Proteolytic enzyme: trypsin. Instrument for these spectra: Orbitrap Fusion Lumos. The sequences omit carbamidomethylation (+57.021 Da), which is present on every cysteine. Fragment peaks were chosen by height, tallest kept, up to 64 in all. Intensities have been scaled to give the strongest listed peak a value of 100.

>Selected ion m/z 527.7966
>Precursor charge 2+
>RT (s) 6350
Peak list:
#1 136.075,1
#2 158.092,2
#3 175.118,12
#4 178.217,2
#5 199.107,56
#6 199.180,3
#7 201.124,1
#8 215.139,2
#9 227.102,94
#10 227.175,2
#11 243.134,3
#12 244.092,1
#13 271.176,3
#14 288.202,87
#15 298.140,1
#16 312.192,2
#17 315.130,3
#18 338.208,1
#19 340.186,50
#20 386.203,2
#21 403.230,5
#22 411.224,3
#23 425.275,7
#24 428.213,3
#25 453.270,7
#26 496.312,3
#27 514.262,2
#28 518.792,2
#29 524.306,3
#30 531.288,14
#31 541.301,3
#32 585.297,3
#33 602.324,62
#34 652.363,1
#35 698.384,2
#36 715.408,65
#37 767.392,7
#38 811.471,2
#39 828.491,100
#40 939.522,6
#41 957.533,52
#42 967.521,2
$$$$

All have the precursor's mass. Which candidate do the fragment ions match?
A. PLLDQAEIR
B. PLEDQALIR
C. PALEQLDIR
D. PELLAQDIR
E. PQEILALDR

Option D, PELLAQDIR. The counts of b and y ions that match are 4 for A, 6 for B, 7 for C, 14 for D and 4 for E.

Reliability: 99%
Fragment matches:
y1-NH3	158.092
y1	175.118
a2	199.107
internal LL-CO	199.180
internal EL-CO	215.139
b2	227.102
internal LL	227.175
internal EL	243.134
internal QD	244.092
y2-NH3	271.176
y2	288.202
a3	312.192
internal AQD	315.130
b3	340.186
y3-NH3	386.203
y3	403.230
a4	425.275
internal LAQD	428.213
b4	453.270
a5	496.312
y4-NH3	514.262
precursor-H2O^2	518.792
b5	524.306
y4	531.288
y5-NH3	585.297
y5	602.324
b6	652.363
y6-NH3	698.384
y6	715.408
b7	767.392
y7-NH3	811.471
y7	828.491
y8-H2O	939.522
y8	957.533